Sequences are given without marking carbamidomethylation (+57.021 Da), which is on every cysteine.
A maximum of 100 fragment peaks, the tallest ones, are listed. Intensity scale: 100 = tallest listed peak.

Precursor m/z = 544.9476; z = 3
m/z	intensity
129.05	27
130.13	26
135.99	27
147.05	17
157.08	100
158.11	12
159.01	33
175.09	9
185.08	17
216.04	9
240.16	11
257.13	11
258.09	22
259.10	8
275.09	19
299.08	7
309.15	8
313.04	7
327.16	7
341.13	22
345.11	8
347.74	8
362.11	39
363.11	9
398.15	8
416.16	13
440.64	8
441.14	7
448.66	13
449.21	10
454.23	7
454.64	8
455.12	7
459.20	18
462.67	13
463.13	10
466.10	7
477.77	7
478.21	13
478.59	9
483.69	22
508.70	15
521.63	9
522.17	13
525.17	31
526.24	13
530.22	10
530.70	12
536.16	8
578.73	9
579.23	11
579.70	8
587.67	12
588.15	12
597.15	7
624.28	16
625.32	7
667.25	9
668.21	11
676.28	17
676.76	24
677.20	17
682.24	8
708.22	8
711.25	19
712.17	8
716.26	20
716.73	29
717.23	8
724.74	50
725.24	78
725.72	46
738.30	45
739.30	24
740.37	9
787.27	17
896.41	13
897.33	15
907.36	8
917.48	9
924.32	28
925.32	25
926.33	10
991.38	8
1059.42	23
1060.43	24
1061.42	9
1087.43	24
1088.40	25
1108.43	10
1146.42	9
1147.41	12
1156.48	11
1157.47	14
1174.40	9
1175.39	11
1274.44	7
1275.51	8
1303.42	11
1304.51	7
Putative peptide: ALPSRPWNWYSQK 0.99
Calculated monoisotopic mass: 1631.8209 Da
Explained intensity: 31%
Precursor neutral mass: 1631.821 Da
Assignments: 147.05 y1, 275.09 y2, 362.11 y3, 711.25 y5, 676.28 y10^2, 725.24 y11^2, 185.08 b2, 129.05 y1-H2O, 257.13 y2-H2O, 258.09 y2-NH3, 345.11 y3-NH3, 157.08 a2, 525.17 y4 or b5, 1108.43 y8 or b9, 135.99 imm Y, 159.01 imm W, 363.11 y3 M+1, 712.17 y5 M+1

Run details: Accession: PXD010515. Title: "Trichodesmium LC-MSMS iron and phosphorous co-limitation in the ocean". Sample from Trichodesmium erythraeum IMS101. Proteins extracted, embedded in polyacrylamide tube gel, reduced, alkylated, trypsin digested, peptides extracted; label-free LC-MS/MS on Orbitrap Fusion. Conditions of this sample: strain: IMS101. Digest: trypsin. Instrument used: Orbitrap Fusion. Expect fragment mass errors of up to 0.5 m/z.